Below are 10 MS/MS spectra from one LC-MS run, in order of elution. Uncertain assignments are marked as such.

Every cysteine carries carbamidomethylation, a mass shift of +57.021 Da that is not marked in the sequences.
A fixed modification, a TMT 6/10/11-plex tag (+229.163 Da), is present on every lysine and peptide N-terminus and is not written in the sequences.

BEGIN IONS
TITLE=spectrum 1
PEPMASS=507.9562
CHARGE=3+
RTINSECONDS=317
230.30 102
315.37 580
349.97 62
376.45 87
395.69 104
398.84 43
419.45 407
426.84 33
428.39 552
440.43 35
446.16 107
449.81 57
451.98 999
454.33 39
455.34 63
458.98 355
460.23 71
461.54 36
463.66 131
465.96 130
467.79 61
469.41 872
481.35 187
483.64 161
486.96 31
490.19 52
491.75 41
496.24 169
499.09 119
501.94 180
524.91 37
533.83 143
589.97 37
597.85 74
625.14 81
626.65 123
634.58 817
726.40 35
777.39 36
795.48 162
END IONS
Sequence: RGLAVS[Phospho]RQAVR [55%] or another sequence or form [45%]
Interpreted peaks: 315.37: y5++, 483.64: y8++, 726.40: b5, 625.14: b9++, 455.34: y4-H2O, 349.97: y6-H3PO4++, 795.48: b6-H3PO4, 501.94: prec-H2O+++

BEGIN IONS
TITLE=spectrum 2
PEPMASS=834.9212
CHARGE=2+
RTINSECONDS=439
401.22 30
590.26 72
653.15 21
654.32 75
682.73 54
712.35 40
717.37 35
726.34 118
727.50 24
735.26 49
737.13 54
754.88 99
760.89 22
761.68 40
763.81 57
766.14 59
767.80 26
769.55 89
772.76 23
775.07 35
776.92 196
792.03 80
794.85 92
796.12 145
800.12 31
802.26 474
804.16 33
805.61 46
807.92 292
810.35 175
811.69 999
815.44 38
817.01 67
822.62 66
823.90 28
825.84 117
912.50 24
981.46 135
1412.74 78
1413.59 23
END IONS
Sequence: GGGPGKS[Phospho]PTQGST [50%] or another sequence or form [50%]
Interpreted peaks: 590.26: y6, 401.22: b3, 912.50: b6, 981.46: b7-H3PO4, 726.34: b12-H3PO4++, 825.84: prec-H2O++

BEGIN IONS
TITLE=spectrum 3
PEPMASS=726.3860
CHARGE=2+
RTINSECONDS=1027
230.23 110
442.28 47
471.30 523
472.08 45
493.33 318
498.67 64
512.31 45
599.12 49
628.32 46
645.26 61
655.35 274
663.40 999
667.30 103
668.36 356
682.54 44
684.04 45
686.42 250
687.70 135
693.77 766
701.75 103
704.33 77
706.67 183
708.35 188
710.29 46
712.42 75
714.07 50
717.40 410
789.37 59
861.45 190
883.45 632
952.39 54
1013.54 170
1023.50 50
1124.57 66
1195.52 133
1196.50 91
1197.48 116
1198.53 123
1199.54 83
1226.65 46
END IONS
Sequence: none found

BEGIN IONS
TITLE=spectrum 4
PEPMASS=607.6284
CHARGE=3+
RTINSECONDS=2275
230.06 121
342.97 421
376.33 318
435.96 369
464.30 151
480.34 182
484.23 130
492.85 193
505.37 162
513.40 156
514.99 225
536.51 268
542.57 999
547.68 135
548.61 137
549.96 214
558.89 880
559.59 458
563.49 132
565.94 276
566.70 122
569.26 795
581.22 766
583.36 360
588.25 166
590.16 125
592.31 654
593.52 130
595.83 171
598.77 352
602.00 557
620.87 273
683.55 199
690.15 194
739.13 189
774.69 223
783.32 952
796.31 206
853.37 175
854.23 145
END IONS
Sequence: DRNS[Phospho]WGGFSEK [98%]
Interpreted peaks: 376.33: y1, 505.37: y2, 592.31: y3, 796.31: y5, 853.37: y6, 513.40: b6++, 484.23: b2-NH3, 435.96: b5-H3PO4++, 464.30: b6-H3PO4++, 492.85: b7-H3PO4++ or y10+++, 739.13: y10++ or y4

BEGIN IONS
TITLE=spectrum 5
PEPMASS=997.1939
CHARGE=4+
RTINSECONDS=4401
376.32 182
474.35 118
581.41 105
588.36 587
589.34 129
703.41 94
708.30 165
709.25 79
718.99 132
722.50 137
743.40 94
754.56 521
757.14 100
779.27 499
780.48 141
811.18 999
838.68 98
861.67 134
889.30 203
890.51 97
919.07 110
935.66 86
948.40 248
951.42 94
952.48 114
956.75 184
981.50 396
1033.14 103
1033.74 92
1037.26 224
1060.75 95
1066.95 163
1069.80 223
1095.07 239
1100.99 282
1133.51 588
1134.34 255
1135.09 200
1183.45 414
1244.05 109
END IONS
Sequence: unknown

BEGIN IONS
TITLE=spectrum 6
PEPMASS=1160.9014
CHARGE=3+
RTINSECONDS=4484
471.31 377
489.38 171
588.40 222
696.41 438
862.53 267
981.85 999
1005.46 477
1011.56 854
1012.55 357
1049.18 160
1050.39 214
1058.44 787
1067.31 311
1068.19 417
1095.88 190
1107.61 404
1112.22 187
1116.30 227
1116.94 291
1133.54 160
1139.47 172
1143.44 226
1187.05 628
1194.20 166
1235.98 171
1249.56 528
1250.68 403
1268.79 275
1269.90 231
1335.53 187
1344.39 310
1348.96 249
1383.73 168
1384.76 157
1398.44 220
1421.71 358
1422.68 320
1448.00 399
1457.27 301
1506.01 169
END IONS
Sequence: no peptide assigned

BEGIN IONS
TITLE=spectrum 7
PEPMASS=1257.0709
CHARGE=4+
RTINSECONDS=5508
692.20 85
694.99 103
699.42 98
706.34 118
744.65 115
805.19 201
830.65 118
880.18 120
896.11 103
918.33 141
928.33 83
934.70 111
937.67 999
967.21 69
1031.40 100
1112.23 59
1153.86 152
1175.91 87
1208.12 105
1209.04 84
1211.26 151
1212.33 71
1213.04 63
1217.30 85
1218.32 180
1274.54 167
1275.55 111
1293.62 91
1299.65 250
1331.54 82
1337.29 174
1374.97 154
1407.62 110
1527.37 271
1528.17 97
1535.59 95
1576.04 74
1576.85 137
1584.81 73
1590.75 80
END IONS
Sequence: no confident match

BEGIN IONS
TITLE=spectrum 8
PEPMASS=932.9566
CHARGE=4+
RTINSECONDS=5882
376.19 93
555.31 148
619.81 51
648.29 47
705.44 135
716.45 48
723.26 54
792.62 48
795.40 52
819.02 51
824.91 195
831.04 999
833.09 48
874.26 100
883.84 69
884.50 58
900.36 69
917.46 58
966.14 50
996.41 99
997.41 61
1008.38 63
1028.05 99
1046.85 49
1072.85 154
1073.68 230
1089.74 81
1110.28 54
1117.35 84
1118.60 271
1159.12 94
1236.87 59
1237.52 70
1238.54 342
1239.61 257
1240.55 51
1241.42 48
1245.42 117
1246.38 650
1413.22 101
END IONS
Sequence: unidentified

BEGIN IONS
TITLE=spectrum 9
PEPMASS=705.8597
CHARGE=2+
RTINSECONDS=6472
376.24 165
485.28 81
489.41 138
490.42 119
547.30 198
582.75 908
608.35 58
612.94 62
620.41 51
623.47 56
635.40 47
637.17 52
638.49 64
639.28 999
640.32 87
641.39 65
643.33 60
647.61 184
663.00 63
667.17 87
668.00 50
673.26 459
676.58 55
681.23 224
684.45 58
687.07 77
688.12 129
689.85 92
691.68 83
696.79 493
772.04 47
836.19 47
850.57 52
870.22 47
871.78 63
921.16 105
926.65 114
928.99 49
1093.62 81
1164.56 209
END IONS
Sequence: no confident match

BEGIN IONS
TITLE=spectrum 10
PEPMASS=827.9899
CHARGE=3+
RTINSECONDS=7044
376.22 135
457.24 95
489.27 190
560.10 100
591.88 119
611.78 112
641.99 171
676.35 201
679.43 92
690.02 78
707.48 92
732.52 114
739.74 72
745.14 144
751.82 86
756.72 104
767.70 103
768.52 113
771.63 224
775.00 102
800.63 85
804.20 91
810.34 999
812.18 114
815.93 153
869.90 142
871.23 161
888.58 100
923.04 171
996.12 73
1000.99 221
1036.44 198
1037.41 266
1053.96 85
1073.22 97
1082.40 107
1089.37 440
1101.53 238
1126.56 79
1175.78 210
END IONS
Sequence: none found

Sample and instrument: Source species: Homo sapiens. Nuclear/cytosolic fractionation; LysC/trypsin digestion, TMT labelling and pooling, Fe-NTA phosphopeptide enrichment, high-pH reversed-phase fractionation (6 fractions); nanoLC on Accucore150 C18, Orbitrap Fusion Lumos, SPS-MS3 TMT. Sample details: strain: HEK293T; material: cells; extract: phosphopeptide enrichment (Fe-NTA); fraction: 5. The protein sample was treated with trypsin for digestion. Fragmentation was carried out by CID, with Orbitrap Fusion Lumos as the instrument. Expect fragment mass errors of up to 0.5 m/z.